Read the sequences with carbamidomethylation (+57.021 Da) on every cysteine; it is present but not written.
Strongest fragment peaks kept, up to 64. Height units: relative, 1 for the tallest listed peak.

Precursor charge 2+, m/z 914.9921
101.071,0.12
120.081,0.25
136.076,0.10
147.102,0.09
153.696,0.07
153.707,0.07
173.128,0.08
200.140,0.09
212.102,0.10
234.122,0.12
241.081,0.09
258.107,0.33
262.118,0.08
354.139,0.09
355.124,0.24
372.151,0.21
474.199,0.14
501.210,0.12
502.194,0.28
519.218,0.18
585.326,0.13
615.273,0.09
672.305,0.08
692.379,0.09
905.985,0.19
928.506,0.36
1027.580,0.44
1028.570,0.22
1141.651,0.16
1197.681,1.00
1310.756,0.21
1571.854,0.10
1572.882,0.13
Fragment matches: 101.071 -> a1, 120.081 -> imm. F, 234.122 -> NF-CO internal, 241.081 -> b2-NH3, 258.107 -> b2, 262.118 -> NF internal, 354.139 -> b3-H2O, 355.124 -> b3-NH3, 372.151 -> b3, 501.210 -> b4-H2O, 502.194 -> b4-NH3, 519.218 -> b4, 585.326 -> y5, 615.273 -> b5-NH3, 672.305 -> b6-NH3, 692.379 -> b12-NH3++, 905.985 -> prec-H2O++, 928.506 -> y8, 1027.580 -> y9, 1197.681 -> y11, 1310.756 -> y12, 1571.854 -> y14
Rank 1: QENFIGIVTIERPEAL
How sure: probable, 90%
Modifications: none
Calculated mass: 1827.9731 Da
Backbone bonds with an ion: 7 of 15
Cleavage: one end was not made by the enzyme
Order taken from the database: Q1-E2, G6-I7, T9-E11, R12-L16

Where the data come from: The protein sample was treated with trypsin for digestion. The mass spectrometer used was Q Exactive HF, with HCD as the fragmentation method.